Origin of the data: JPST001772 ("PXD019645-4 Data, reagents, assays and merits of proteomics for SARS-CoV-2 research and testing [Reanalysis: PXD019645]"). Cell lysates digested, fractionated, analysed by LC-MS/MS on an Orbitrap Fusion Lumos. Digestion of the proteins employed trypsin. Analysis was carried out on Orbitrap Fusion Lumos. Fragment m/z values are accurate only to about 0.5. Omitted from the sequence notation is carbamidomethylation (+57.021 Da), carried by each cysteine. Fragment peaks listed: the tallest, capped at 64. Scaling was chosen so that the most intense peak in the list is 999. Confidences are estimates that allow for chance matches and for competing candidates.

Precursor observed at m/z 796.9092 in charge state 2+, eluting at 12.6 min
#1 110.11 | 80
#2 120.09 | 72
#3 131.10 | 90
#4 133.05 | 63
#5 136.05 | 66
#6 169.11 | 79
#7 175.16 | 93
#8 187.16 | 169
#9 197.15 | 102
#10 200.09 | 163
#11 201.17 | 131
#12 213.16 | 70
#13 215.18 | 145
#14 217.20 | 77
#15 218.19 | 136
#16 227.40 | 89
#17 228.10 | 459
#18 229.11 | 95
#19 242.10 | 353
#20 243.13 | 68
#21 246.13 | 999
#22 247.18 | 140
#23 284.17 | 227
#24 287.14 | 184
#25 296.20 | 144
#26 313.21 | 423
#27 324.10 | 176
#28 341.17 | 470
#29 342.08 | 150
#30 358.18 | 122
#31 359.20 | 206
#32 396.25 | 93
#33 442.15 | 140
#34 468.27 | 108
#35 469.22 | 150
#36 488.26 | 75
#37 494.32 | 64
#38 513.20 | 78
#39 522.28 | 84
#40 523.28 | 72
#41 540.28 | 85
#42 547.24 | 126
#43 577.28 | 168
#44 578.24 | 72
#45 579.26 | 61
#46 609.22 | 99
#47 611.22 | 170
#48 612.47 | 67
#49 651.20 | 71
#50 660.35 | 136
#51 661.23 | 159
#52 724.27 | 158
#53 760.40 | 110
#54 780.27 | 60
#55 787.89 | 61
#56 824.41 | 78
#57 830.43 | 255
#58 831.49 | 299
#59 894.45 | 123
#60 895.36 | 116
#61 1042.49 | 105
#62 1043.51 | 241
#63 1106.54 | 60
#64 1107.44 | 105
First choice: SGTLQPDAVLAFM[Oxidation]AR [95%]
Mass error: +0.6 ppm; Matched intensity: 34%; Bonds covered: 7 of 14
Labelled peaks: 175.16 y(1), 540.28 y(4), 611.22 y(5), 724.27 y(6), 894.45 y(8), 1106.54 y(10), 359.20 b(4), 522.28 y(4)-H2O, 341.17 b(4)-H2O, 469.22 b(5)-H2O, 218.19 a(3), 228.10 b(3)-H2O or y(2)-H2O, 246.13 y(2) or b(3), 787.89 precursor-H2O++, 120.09 immonium F